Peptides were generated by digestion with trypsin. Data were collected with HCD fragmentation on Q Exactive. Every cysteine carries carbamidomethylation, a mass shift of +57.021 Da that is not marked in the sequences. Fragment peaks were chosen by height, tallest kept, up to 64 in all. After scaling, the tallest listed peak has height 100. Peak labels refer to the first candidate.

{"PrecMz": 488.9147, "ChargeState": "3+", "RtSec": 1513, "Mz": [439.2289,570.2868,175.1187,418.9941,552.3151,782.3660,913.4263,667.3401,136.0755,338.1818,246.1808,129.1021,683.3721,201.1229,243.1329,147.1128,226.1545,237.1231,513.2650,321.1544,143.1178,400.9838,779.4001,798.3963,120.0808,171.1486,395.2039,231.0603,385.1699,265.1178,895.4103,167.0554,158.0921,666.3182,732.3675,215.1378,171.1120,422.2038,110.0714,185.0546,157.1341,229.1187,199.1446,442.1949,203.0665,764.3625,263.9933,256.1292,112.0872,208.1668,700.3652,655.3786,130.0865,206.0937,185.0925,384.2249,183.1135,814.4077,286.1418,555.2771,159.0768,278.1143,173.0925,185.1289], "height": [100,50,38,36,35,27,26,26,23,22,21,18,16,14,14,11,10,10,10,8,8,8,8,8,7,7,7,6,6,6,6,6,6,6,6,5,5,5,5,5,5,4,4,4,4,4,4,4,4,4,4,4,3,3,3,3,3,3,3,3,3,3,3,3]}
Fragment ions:
175.1187  y1
338.1818  y2
439.2289  y3
552.3151  y4
667.3401  y5
782.3660  y6
226.1545  b2
384.2249  b4
513.2650  b5
570.2868  b6
683.3721  b7
798.3963  b8
913.4263  b9
158.0921  y1-NH3
321.1544  y2-NH3
422.2038  y3-NH3
764.3625  y6-H2O
895.4103  b9-H2O
555.2771  b11-H2O^2+
655.3786  a7
143.1178  internal GL-CO
159.0768  internal SA
171.1120  internal GL
185.0925  internal PS
201.1229  internal LD-CO
203.0665  internal DD-CO
215.1378  internal IT
229.1187  internal LD
231.0603  internal DD
237.1231  internal TY-CO
256.1292  internal PSA
265.1178  internal TY
286.1418  internal GLD
385.1699  internal PSAE
442.1949  internal PSAEG
112.0872  immonium R-NH3
136.0755  immonium Y
Best hit: KPSAEGLDDITYR
Assignment confidence: very high
Other possibilities: none
Modified residues: none
Molecular formula: C63H101N17O23
Calculated mass: 1463.7256 Da
Precursor mass error: -2.3 ppm
Cleavages seen: 10 of 12